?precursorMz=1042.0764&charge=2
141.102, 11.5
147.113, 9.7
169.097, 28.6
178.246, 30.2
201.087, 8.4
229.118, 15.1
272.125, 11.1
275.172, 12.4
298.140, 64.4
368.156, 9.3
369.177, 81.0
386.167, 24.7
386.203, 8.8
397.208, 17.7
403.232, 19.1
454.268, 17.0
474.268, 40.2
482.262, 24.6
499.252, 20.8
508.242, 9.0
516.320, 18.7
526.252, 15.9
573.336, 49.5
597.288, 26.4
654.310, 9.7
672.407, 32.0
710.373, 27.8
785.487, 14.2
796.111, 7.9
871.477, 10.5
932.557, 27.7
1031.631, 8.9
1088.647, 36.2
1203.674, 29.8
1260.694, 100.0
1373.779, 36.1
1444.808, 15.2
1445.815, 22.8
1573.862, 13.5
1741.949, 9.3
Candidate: IDIPAEALGN[Deamidated]GVFIVVAQGAK (confidence 99%)
Molecular formula: C95H155N23O29 | Monoisotopic mass: 2082.1361 Da | Explained intensity: 82% | Backbone bonds with an ion: 17 of 20 | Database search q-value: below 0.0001 | Stretches of unproven order: I1-D2, P4-A5, G19-A20
Peak identities:
141.102, 11.5 = int(PA-CO)
147.113, 9.7 = y1
169.097, 28.6 = int(PA)
178.246, 30.2 = unassigned
201.087, 8.4 = int(AE)
229.118, 15.1 = b2
272.125, 11.1 = int(AEA)
275.172, 12.4 = y3
298.140, 64.4 = int(PAE)
368.156, 9.3 = unassigned
369.177, 81.0 = int(PAEA)
386.167, 24.7 = unassigned
386.203, 8.8 = y4-NH3
397.208, 17.7 = int(DIPA)
403.232, 19.1 = y4
454.268, 17.0 = unassigned
474.268, 40.2 = y5
482.262, 24.6 = int(PAEAL)
499.252, 20.8 = unassigned
508.242, 9.0 = unassigned
516.320, 18.7 = y10^2
526.252, 15.9 = unassigned
573.336, 49.5 = y6
597.288, 26.4 = unassigned
654.310, 9.7 = unassigned
672.407, 32.0 = y7
710.373, 27.8 = b7
785.487, 14.2 = y8
796.111, 7.9 = unassigned
871.477, 10.5 = y18^2
932.557, 27.7 = y9
1031.631, 8.9 = y10
1088.647, 36.2 = y11
1203.674, 29.8 = y12
1260.694, 100.0 = y13
1373.779, 36.1 = y14
1444.808, 15.2 = y15
1445.815, 22.8 = y15 iso1
1573.862, 13.5 = y16
1741.949, 9.3 = y18

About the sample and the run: The sample comes from Prevotella intermedia ATCC 25611 = DSM 20706. The sample: strain: ATCC 25611. Cleavage enzyme: trypsin. Data were collected on Orbitrap Fusion Lumos.